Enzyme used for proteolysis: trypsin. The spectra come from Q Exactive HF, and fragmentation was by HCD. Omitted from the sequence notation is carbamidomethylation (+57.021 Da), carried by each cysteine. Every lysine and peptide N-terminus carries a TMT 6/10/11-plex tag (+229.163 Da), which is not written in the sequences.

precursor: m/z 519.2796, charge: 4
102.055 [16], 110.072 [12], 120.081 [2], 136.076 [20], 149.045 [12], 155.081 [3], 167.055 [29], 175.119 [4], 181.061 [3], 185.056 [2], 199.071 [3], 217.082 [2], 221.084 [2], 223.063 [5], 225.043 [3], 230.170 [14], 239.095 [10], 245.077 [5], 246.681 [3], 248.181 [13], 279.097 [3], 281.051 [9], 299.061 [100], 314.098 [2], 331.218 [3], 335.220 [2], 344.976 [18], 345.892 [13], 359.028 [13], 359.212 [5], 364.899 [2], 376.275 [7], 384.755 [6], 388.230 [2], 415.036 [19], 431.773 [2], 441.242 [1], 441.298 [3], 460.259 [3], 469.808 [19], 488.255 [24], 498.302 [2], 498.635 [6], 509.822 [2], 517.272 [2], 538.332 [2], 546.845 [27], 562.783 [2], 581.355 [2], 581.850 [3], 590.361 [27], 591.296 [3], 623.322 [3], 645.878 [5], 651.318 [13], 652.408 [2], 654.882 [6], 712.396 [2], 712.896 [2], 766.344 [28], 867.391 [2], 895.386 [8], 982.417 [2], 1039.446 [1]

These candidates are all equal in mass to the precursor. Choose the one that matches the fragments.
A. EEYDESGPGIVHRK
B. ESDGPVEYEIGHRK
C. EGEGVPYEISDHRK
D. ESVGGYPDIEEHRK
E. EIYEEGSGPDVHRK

(A)
In terms of matched b and y ions, the counts are 18 for A, 3 for B, 3 for C, 3 for D and 4 for E.

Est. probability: 0.99
Ions assigned:
imm. E: 102.055
imm. H: 110.072
imm. Y: 136.076
int. GP: 155.081
int. ES-H2O: 199.071
int. ES: 217.082
intact tag: 230.170
int. DE: 245.077
int. YD: 279.097
a1: 331.218
y3++: 335.220
y7+++: 345.892
b1: 359.212
y8+++: 364.899
y1: 376.275
y4++: 384.755
y5++: 441.298
a2: 460.259
y6++: 469.808
b2: 488.255
y7-NH3++: 509.822
y8-NH3++: 538.332
y8++: 546.845
y9-H2O++: 581.355
y9-NH3++: 581.850
y9++: 590.361
a3: 623.322
y10-H2O++: 645.878
b3: 651.318
y3-NH3: 652.408
y10++: 654.882
y11++: 712.396
y11++ 13C: 712.896
b4: 766.344
a5: 867.391
b5: 895.386
b6: 982.417
b7: 1039.446